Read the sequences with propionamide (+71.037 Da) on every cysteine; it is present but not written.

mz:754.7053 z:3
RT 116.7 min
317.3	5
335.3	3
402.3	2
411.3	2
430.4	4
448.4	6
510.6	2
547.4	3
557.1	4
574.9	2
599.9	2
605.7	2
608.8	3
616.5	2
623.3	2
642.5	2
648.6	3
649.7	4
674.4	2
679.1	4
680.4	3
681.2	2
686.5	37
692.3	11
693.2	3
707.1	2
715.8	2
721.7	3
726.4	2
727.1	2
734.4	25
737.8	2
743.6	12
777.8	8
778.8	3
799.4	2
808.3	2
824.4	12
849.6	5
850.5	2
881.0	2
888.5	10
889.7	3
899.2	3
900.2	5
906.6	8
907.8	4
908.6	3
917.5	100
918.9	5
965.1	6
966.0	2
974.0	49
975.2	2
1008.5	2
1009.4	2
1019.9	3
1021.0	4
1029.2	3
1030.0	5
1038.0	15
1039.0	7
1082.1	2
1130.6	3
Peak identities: 335.3 [y3]; 448.4 [y4]; 547.4 [y5]; 642.5 [y11^2]; 648.6 [y6]; 679.1 [b12^2]; 686.5 [b7-NH3]; 734.4 [b13-H2O^2]; 743.6 [b13^2]; 777.8 [y7]; 778.8 [y7 isotope]; 824.4 [y14^2]; 888.5 [y15^2 or y8-H2O]; 906.6 [y8]; 907.8 [y8 isotope]; 1019.9 [y9]; 1038.0 [y18^2]; 1130.6 [b10]
Plausible peptides:
1. TSQIGESFEEILEETVISTK and a sodium ion in place of a proton (+21.982 Da), position not fixed by the fragments (90%)
Source protein: Alpha-internexin (INA, Q16352); Position in protein: 463-482; Protein's organism: Homo sapiens; Precursor neutral mass: 2261.094 Da

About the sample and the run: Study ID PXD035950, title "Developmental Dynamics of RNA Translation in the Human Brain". Biological source: Homo sapiens. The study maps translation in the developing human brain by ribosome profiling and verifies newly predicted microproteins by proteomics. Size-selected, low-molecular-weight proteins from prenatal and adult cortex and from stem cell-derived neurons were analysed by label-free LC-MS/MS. Sample details: material: neurons. The digest was prepared with trypsin. Instrument: LTQ Orbitrap Velos; fragmentation: CID. Expect fragment mass errors of up to 0.5 m/z.